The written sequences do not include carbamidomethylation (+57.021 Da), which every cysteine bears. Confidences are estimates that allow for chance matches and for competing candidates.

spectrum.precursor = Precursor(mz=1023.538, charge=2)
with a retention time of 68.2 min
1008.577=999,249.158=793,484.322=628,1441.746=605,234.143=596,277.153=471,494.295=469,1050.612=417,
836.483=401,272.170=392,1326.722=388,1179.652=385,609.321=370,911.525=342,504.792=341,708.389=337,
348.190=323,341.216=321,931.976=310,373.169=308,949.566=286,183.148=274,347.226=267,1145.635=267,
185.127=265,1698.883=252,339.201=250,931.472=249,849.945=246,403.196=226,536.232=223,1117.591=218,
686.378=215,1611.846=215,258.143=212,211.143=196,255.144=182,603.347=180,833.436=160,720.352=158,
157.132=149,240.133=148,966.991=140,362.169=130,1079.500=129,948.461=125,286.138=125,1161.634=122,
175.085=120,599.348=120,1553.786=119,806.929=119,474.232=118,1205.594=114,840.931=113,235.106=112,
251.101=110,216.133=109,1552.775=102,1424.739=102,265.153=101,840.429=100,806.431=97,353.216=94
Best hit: IAYSK(ac)DFETLKVDFLSK
Certainty: high, 90%
PTMs: acetylation on K5 | Monoisotopic mass: 2045.0721 Da | Explained intensity: 54% | Bond coverage: 15 of 16 | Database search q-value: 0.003 | Organism: Schistosoma japonicum | Measured neutral mass: 2045.061 Da | Residues whose order the peaks leave open: S16-K17
Peak identities: a2 = 157.132 | b2 = 185.127 | y2-H2O = 216.133 | y2 = 234.143 | int AY = 235.106 | int SK(ac)-H2O = 240.133 | int YS = 251.101 | int SK(ac) = 258.143 | int K(ac)D = 286.138 | y3 = 347.226 | b3 = 348.190 | int VDF = 362.169 | int SK(ac)D = 373.169 | y4 = 494.295 | int YSK(ac)D = 536.232 | y5 = 609.321 | y6 = 708.389 | b6 = 720.352 | y13++ = 806.431 | y13++ M+1 = 806.929 | y7 = 836.483 | y14++ = 849.945 | y15++ = 931.472 | y15++ M+1 = 931.976 | y8 = 949.566 | y16++ = 966.991 | y9 = 1050.612 | b9-H2O = 1079.500 | y10-H2O = 1161.634 | y10 = 1179.652 | y11 = 1326.722 | y12 = 1441.746 | b13 = 1552.775 | b13 M+1 = 1553.786 | y13 = 1611.846 | y14 = 1698.883

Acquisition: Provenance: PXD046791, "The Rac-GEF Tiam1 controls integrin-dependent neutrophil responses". The sample material stems from Mus musculus. Digestion protease: trypsin. Mass spectrometer: Orbitrap Fusion Lumos. Fragmentation method: HCD.